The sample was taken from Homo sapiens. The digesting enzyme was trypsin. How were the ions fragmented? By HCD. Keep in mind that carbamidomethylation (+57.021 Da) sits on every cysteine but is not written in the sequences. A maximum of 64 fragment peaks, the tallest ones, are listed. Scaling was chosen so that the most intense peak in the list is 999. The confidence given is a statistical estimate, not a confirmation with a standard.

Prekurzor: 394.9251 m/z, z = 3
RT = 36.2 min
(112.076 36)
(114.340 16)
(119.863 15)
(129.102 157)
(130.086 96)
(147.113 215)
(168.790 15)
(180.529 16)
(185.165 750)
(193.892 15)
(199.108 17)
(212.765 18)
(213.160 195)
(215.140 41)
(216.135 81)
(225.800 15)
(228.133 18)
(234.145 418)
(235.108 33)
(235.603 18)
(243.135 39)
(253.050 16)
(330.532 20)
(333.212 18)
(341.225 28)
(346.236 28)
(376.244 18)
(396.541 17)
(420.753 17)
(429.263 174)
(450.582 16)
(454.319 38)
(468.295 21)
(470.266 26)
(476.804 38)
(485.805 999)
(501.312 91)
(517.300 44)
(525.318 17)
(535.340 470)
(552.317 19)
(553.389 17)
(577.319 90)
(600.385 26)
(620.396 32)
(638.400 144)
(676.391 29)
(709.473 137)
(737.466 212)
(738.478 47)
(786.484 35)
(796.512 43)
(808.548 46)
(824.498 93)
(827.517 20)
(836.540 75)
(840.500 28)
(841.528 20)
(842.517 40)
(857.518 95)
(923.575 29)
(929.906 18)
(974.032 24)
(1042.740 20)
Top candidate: LVIARLPSVSK
Assignment confidence: 99%
Formula: C54H99N15O14; Share of listed intensity explained: 68%; Taxon: Homo sapiens; Observed mass: 1181.753 Da
Peak labels: 129.102 y(1)-H2O, 130.086 y(1)-NH3, 147.113 y(1), 185.165 a(2), 213.160 b(2), 216.135 y(2)-H2O, 234.145 y(2), 333.212 y(3), 420.753 y(8)-NH3 2+, 429.263 y(8) 2+, 476.804 y(9)-H2O 2+, 485.805 y(9) 2+, 517.300 y(5), 535.340 y(10) 2+, 786.484 y(7), 840.500 y(8)-NH3, 857.518 y(8)